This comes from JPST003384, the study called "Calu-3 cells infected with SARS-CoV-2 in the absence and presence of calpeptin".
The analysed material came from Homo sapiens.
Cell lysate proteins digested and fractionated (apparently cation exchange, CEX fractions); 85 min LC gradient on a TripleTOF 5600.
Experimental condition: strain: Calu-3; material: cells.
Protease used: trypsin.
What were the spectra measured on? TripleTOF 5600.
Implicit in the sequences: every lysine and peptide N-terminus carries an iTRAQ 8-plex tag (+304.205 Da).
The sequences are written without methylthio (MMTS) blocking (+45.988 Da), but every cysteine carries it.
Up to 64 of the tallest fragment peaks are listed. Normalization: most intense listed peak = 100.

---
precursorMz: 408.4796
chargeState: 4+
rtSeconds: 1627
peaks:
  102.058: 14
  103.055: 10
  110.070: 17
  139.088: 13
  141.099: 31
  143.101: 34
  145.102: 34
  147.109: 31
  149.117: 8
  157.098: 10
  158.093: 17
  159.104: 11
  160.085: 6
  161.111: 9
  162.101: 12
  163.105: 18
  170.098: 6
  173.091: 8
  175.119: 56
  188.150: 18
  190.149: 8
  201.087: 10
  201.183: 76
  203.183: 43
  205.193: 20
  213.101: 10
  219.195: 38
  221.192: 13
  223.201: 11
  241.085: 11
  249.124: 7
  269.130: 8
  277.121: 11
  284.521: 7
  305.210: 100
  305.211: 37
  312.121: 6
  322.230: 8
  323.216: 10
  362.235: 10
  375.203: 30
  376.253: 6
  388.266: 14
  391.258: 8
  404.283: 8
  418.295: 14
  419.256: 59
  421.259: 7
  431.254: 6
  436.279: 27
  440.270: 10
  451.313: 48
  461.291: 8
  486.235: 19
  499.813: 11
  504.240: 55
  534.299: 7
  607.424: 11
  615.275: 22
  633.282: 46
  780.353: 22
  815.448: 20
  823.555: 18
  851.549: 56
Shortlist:
1. NKFEEAER | 0.99
Precursor error: -2.6 ppm
Share of listed intensity explained: 34%
Backbone bonds with an ion: 6 of 7
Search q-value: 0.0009
Observed mass: 1629.889 Da
Fragment matches:
158.093,y(1)-17
175.119,y(1)
305.211,whole tag
375.203,y(3)
391.258,a(1)
419.256,b(1)
486.235,y(4)-18
499.813,b(3)^2+
504.240,y(4)
615.275,y(5)-18
633.282,y(5)
780.353,y(6)
823.555,a(2)
851.549,b(2)